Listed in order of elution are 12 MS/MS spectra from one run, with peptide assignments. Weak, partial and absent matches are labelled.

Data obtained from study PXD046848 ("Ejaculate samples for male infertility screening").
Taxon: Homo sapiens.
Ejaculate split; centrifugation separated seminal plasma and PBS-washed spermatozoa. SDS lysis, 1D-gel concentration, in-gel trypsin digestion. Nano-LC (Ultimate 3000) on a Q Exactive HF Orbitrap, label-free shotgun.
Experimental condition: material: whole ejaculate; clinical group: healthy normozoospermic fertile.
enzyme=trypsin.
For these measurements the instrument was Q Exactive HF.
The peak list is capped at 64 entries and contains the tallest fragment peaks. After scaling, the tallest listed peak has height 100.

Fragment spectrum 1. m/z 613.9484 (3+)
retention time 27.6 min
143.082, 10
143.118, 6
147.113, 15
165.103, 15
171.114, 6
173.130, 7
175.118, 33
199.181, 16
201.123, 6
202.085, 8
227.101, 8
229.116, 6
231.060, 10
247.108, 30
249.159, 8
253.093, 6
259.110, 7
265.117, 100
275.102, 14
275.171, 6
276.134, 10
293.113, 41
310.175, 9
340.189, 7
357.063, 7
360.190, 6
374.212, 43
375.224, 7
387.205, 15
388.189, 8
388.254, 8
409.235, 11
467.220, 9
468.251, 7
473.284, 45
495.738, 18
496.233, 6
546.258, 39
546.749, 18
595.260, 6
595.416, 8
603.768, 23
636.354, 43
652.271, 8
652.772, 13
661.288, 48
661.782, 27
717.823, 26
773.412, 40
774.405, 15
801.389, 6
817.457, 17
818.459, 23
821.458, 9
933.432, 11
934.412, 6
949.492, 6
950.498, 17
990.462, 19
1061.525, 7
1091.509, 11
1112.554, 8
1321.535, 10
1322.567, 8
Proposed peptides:
#1 EYILN(deam)DTGC(cam)HYVGAAR, 40%
Fragment annotation: 143.08 (internal AA) | 175.12 (y1) | 201.12 (internal LN(deam)-CO) | 229.12 (internal LN(deam)) | 231.06 (internal N(deam)D) | 265.12 (a2) | 275.10 (b2-H2O) | 293.11 (b2) | 374.21 (y4) | 387.21 (y7++) | 388.19 (b3-H2O) | 467.22 (y8++) | 473.28 (y5) | 495.74 (y9++) | 546.26 (y10++) | 595.26 (y11-NH3++) | 603.77 (y11++) | 636.35 (y6) | 652.27 (y12-H2O++) | 652.77 (y12-NH3++) | 661.29 (y12++) | 717.82 (y13++) | 773.41 (y7) | 933.43 (y8) | 990.46 (y9) | 1091.51 (y10) | 1321.54 (y12)

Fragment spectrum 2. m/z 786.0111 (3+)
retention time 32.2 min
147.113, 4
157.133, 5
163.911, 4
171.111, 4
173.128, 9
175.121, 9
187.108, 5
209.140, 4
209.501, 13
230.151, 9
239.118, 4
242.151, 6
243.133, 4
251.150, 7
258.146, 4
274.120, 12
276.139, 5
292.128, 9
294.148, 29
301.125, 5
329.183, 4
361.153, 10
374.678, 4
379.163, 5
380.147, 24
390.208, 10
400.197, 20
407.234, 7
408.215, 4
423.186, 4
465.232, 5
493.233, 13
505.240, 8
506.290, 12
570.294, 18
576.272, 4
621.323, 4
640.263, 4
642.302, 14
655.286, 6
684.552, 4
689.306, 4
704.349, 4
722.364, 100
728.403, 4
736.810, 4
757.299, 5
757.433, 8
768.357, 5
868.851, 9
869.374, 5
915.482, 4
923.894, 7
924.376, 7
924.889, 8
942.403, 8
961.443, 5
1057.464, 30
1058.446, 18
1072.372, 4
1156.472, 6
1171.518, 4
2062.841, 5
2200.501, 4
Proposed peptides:
#1 GSFSIQYTYH(ox)VDANDHDQSR, 70%
Fragment annotation: 175.12 (y1) | 274.12 (b3-H2O) | 292.13 (b3) | 361.15 (b4-H2O) | 379.16 (b4) | 390.21 (y3) | 505.24 (y4) | 642.30 (y5) | 655.29 (y11++) | 736.81 (y12++) | 868.85 (y14++) | 923.89 (y15-H2O++) | 924.38 (y8-H2O) | 942.40 (y8)

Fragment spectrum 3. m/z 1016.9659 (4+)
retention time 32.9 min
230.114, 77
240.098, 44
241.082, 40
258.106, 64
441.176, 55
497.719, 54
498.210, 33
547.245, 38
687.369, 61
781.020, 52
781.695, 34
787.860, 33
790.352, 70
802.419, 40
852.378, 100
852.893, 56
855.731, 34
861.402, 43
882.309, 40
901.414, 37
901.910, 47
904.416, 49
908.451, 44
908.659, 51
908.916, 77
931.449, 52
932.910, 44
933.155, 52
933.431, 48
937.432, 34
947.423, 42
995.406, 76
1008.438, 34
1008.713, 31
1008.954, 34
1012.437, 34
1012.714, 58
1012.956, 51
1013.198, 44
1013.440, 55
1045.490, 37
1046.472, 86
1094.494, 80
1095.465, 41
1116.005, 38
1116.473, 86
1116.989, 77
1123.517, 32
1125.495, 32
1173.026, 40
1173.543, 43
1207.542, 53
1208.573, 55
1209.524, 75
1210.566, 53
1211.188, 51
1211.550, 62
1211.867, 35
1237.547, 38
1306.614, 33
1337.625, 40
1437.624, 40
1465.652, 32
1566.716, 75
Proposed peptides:
#1 QESSESHNIVITEHEVAQDDHLTQQYN(deam)EDRNPIST, 65%
#2 QESSESHNIVITEHEVAQDDHLTQ(deam)QYNEDRNPIST, 15%
#3 QESSESHNIVITEHEVAQDDHLTQQ(deam)YNEDRNPIST, 5%
Fragment annotation, taking the likeliest candidate: 230.11 (a2) | 240.10 (b2-H2O) | 241.08 (b2-NH3) | 258.11 (b2) | 441.18 (b8-H2O++) | 497.72 (b9-H2O++) | 498.21 (b9-NH3++) | 547.25 (b10-H2O++) | 687.37 (y6) | 787.86 (b14-NH3++) | 802.42 (y7) | 852.38 (b15-NH3++) | 882.31 (b8-NH3) | 901.41 (b16-H2O++) | 901.91 (b16-NH3++) | 908.92 (y15++) | 931.45 (y8) | 937.43 (b17-NH3++) | 995.41 (b9-NH3) | 1012.44 (b9) | 1012.71 (precursor-NH3++++) | 1012.96 (precursor-NH3++++ isotope) | 1013.20 (precursor-NH3++++ 2nd isotope) | 1013.44 (precursor-NH3++++ 3rd isotope) | 1046.47 (y9) | 1094.49 (b10-NH3) | 1116.01 (b20-H2O++) | 1116.47 (b20-NH3++) | 1123.52 (y19++) | 1173.03 (y20++) | 1207.54 (b11-NH3) | 1209.52 (y10) | 1237.55 (y21++) | 1437.62 (b13-NH3) | 1465.65 (y12) | 1566.72 (y13)

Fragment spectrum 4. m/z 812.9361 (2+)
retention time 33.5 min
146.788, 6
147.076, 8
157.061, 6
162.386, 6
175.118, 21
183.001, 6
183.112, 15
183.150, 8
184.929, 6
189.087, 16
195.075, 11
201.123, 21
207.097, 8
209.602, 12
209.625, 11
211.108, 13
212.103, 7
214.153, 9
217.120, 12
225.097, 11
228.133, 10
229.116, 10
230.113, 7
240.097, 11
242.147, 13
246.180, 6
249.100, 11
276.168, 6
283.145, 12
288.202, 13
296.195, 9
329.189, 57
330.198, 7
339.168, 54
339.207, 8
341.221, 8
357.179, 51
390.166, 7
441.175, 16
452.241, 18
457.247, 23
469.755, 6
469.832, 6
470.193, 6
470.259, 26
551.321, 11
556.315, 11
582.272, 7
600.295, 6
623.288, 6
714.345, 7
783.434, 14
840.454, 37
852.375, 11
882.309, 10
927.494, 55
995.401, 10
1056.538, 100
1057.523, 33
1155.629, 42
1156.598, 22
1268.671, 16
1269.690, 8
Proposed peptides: unknown

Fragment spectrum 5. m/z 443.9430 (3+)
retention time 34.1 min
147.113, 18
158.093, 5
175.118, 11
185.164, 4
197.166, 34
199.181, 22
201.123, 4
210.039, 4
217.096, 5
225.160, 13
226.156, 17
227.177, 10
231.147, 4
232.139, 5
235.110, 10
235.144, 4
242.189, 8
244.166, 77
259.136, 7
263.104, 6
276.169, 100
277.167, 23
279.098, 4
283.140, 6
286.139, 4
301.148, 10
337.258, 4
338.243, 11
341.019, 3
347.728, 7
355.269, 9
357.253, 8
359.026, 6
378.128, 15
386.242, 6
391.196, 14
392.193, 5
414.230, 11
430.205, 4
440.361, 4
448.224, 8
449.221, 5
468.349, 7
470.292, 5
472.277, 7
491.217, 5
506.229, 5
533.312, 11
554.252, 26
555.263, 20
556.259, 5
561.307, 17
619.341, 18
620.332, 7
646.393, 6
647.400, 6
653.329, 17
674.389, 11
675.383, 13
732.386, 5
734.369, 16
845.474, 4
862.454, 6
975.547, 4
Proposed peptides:
#1 KIIIKN(deam)FDIPK, 98%
Mods: deamidation on N6
Bonds covered: 9 of 10
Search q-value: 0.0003
Fragment annotation: 147.11 (y1) | 225.16 (b2-NH3) | 226.16 (y2-H2O) | 242.19 (b2) | 244.17 (y2) | 337.26 (b3-H2O) | 338.24 (b3-NH3) | 347.73 (b6-NH3++) | 355.27 (b3) | 357.25 (y3) | 378.13 (internal N(deam)FD) | 391.20 (internal KN(deam)F) | 440.36 (a4) | 468.35 (b4) | 472.28 (y4) | 619.34 (y5) | 734.37 (y6) | 862.45 (y7) | 975.55 (y8)

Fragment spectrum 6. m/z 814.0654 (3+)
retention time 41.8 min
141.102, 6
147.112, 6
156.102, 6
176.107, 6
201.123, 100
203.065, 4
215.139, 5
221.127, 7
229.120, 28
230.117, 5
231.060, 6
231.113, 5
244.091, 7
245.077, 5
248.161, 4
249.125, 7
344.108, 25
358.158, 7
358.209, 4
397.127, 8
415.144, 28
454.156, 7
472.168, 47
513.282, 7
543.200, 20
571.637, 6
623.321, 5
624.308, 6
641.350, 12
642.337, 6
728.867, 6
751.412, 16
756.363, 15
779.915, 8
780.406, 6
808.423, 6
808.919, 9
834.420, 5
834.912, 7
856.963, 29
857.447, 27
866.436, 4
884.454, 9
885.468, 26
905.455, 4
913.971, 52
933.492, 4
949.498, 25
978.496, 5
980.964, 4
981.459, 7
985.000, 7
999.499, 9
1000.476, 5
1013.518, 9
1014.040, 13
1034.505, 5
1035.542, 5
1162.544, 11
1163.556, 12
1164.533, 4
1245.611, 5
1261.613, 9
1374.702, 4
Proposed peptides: unknown

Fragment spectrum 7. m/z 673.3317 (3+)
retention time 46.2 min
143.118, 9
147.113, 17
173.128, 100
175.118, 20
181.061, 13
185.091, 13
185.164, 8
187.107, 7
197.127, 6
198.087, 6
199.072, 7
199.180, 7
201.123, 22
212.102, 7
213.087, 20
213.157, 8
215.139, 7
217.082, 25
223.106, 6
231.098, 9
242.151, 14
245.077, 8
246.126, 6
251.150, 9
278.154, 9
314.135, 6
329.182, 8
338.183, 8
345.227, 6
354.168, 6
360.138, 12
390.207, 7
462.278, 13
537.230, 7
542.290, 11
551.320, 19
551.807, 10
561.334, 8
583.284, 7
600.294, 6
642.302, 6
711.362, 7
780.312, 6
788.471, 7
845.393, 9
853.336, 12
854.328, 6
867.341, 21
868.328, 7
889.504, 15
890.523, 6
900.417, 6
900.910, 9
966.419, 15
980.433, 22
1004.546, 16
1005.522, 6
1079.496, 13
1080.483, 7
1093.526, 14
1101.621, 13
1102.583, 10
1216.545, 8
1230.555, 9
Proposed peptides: no confident match

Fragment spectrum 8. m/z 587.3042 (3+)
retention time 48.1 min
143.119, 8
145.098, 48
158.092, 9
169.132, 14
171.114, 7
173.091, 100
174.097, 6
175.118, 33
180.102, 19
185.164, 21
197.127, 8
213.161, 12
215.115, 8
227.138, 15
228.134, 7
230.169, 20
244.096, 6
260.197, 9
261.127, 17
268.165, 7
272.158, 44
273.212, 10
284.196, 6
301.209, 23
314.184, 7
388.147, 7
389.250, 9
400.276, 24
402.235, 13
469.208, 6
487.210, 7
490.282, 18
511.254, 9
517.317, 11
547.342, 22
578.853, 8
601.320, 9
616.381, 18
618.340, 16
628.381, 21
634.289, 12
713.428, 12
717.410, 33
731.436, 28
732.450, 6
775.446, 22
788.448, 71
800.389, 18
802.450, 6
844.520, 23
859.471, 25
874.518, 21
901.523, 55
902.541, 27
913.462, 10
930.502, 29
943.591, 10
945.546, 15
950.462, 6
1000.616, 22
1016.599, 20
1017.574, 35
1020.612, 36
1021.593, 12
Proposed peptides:
#1 N(deam)GSGAVFPVAGADVQTLR, 85%
Mods: deamidation on N1
Bonds covered: 10 of 17
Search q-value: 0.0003
Fragment annotation: 158.09 (y1-NH3) | 175.12 (y1) | 388.15 (b5) | 389.25 (y3) | 469.21 (b6-H2O) | 487.21 (b6) | 517.32 (y4) | 616.38 (y5) | 634.29 (b7) | 802.45 (y7) | 859.47 (y8) | 913.46 (y9-NH3) | 930.50 (y9)

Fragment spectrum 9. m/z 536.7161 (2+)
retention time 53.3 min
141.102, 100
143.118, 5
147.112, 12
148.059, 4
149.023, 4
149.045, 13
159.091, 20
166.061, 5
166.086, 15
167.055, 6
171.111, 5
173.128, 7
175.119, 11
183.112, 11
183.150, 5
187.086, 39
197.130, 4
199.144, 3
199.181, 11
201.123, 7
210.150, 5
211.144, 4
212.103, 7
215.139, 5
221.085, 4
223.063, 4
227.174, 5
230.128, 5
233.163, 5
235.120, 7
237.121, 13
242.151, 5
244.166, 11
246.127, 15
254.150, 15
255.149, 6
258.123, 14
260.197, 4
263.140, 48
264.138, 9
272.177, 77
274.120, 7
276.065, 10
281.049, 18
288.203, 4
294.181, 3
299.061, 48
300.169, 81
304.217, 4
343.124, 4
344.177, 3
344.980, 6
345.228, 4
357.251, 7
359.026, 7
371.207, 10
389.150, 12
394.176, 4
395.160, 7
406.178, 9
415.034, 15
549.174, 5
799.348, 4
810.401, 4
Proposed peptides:
#1 C(cam)LDC(cam)FNPF, 65%
Fragment annotation: 166.09 (y1) | 246.13 (a2) | 263.14 (y2) | 274.12 (b2) | 389.15 (b3) | 549.17 (b4)

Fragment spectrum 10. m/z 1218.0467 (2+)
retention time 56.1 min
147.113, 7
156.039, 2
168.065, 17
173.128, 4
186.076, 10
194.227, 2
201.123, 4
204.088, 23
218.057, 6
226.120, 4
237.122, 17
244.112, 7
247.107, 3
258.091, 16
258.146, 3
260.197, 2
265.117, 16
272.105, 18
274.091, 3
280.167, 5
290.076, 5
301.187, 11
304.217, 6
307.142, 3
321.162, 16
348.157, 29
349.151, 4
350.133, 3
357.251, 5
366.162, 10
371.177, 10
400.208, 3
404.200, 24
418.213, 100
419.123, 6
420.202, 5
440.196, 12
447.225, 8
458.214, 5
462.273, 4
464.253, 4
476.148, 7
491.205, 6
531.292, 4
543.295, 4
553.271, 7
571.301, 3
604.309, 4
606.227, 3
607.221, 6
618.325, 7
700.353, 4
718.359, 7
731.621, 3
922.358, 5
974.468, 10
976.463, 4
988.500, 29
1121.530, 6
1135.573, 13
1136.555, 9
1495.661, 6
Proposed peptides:
#1 TYTVGC(cam)EEC(cam)TVFPC(cam)LSIPC(pam)K, 40%
Fragment annotation: 147.11 (y1) | 173.13 (internal TV-CO) | 201.12 (internal TV) | 218.06 (internal GC(cam)) | 237.12 (a2) | 244.11 (internal PC(pam)-CO) | 247.11 (b2-H2O) | 258.09 (internal PC(cam)) | 258.15 (internal TVG) | 265.12 (b2) | 272.11 (internal PC(pam)) | 321.16 (y2) | 348.16 (b3-H2O) | 366.16 (b3) | 371.18 (internal PC(cam)L) | 418.21 (y3) | 419.12 (internal C(cam)EE) | 447.23 (b4-H2O) | 476.15 (internal GC(cam)EE) | 531.29 (y4) | 618.33 (y5) | 922.36 (b8-H2O) | 988.50 (y8) | 1135.57 (y9)

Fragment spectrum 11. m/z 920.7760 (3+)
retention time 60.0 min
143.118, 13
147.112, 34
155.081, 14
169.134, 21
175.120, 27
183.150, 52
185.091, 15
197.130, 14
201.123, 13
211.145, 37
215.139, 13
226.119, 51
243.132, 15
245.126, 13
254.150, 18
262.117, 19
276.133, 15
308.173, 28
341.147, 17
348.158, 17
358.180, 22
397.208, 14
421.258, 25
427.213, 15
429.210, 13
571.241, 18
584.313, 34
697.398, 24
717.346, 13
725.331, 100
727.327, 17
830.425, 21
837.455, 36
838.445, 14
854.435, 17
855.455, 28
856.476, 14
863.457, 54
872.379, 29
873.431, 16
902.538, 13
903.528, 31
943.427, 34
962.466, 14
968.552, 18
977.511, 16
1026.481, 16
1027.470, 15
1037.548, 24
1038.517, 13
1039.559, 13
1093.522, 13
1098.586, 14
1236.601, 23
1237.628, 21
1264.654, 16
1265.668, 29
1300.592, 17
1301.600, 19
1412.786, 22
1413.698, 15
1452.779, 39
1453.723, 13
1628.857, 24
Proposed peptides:
#1 AVHLYISALENSC(cam)PLM(ox)AFPC(cam)ASYK picked at isotope +2, 85%
#2 AVHLYISALEN(deam)SC(cam)PLM(ox)AFPC(cam)ASYK picked at isotope +1, 5%
Mods: carbamidomethylation on C13, oxidation on M16 and carbamidomethylation on C20
Bonds covered: 10 of 23
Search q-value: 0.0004
Fragment annotation, taking the likeliest candidate: 143.12 (a2) | 147.11 (y1) | 308.17 (b3) | 358.18 (internal PLM(ox)) | 397.21 (y3) | 421.26 (b4) | 584.31 (b5) | 697.40 (b6) | 725.33 (y6) | 837.46 (b8-H2O) | 943.43 (y8) | 968.55 (b9) | 1236.60 (y11-CH4SO) | 1300.59 (y11) | 1301.60 (y11 isotope)

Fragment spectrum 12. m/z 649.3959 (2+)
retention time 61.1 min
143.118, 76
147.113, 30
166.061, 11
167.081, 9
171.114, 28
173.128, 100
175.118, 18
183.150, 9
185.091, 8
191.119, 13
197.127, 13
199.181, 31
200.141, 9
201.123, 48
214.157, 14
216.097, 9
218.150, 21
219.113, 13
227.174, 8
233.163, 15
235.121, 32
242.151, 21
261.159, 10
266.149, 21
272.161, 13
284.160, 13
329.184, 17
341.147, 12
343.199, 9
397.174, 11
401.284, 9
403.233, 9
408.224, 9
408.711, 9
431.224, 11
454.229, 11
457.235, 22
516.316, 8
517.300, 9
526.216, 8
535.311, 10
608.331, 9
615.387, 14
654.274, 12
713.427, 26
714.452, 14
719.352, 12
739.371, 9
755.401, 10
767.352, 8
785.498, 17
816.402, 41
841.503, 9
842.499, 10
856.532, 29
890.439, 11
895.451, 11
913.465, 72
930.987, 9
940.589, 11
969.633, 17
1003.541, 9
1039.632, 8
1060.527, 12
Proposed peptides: no confident match